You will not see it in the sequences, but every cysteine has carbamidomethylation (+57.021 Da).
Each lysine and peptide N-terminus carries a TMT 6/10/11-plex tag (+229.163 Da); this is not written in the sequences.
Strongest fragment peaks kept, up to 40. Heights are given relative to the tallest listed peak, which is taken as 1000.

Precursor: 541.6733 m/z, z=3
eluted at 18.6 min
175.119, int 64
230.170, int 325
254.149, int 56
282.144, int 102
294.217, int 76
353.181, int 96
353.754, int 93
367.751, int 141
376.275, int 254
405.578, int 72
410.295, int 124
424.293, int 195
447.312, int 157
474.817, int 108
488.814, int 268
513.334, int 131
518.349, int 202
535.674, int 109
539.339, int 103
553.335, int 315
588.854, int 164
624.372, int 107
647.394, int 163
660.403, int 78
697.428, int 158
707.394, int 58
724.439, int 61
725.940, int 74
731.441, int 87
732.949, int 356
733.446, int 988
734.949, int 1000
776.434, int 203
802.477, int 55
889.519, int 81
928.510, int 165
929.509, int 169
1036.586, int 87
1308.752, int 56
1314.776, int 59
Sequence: KFLEEAAK
Est. probability: 0.99
Runners-up: n/a
Mods: only the fixed ones
Formula: C67[13C]12H130N13[15N]3O19
Mass error: -1.9 ppm
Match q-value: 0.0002
Measured neutral mass: 1621.998 Da
Order taken from the database: none
Fragment assignments:
m/z 230.170: cleaved tag
m/z 294.217: b1++
m/z 367.751: b2++
m/z 376.275: y1
m/z 424.293: b3++
m/z 447.312: y2
m/z 488.814: b4++
m/z 518.349: y3
m/z 535.674: prec-H2O+++
m/z 553.335: b5++
m/z 588.854: b6++
m/z 624.372: b7++
m/z 647.394: y4
m/z 776.434: y5
m/z 889.519: y6
m/z 1036.586: y7

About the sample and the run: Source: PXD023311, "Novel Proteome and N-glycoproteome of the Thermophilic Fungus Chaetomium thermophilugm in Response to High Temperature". Sample from Thermochaetoides thermophila. Experimental condition: strain: CGMCC 3.17990; material: mycelium; medium: CCM medium; time: 3 days growth; temperature: 30, 50 and 55 °C mixed in one TMT set; fraction: 9. Protein digestion was performed with trypsin. The peptide ions were fragmented by HCD; the mass spectrometer was Q Exactive Plus.